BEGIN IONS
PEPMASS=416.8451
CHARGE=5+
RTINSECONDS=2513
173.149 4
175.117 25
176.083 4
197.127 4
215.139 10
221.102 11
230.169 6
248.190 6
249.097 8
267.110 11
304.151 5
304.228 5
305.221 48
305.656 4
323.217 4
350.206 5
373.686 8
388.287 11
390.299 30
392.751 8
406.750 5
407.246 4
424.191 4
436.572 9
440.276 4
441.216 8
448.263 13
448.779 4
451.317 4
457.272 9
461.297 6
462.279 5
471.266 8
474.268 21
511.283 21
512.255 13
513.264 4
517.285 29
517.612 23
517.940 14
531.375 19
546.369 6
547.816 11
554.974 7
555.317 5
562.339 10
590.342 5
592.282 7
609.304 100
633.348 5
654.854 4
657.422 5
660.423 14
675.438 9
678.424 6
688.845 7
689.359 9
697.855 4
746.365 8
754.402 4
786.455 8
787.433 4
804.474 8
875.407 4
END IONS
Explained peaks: 175.117 y1+, 373.686 y6++, 390.299 a1+, 424.191 y3-NH3+, 436.572 y8+++, 441.216 y3+, 474.268 y9+++, 512.255 y4+, 517.285 y10+++, 531.375 b2+, 554.974 y11+++, 592.282 y5-NH3+, 609.304 y5+, 660.423 b3+, 746.365 y6+, 804.474 internal-ELK(+304.21)E, 875.407 y7+
Best hit: (+304.21)-LIELK(+304.21)EHPAHER - 99%
Mass error: -9.3 ppm | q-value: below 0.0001 | Measured neutral mass: 2079.189 Da | Order not fixed by the main ion series: H10-E11

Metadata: Species listed for the study: Homo sapiens and Bos taurus. Sample details: strain: Expi293; material: cell line tryptic peptides; treatment: Tris quench. Proteins were cut into peptides with trypsin. Acquisition: HCD on Orbitrap Ascend.